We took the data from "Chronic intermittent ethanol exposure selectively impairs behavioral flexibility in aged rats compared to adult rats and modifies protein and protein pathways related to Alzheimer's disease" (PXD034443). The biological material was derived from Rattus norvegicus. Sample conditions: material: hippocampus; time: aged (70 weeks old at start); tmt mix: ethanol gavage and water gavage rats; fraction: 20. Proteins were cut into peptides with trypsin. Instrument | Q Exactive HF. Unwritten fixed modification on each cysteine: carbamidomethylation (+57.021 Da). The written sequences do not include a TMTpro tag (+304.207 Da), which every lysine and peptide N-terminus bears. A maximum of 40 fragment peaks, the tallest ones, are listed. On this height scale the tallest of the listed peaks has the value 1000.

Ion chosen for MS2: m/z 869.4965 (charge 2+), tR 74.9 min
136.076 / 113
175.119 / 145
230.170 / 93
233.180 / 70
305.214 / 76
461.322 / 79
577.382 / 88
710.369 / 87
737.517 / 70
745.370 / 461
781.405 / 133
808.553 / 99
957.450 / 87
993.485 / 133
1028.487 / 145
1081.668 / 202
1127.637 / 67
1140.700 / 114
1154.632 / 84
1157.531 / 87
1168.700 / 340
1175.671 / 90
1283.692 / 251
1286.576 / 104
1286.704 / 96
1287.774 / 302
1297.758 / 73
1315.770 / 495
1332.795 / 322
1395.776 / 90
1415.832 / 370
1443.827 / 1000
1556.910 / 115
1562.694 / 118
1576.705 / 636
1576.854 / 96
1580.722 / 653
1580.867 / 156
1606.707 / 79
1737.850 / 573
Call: KALCSFQIY
Confidence: very high, 99%
Could also be: none close
Share of listed intensity explained: 40%; Bonds covered: 7 of 8; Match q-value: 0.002; Source protein: Cystatin-C (Cst3, P14841); Protein positions: 114-122; Precursor neutral mass: 1736.978 Da; Peptide ends: one end was not made by the enzyme
Peak annotations: 737.517 -> b1 | 808.553 -> b2 | 1081.668 -> b4 | 1168.700 -> b5 | 1315.770 -> b6 | 1443.827 -> b7 | 1556.910 -> b8 | 1297.758 -> b6-H2O | 1140.700 -> a5 | 1287.774 -> a6 | 1415.832 -> a7 | 136.076 -> immonium Y | 305.214 -> whole tag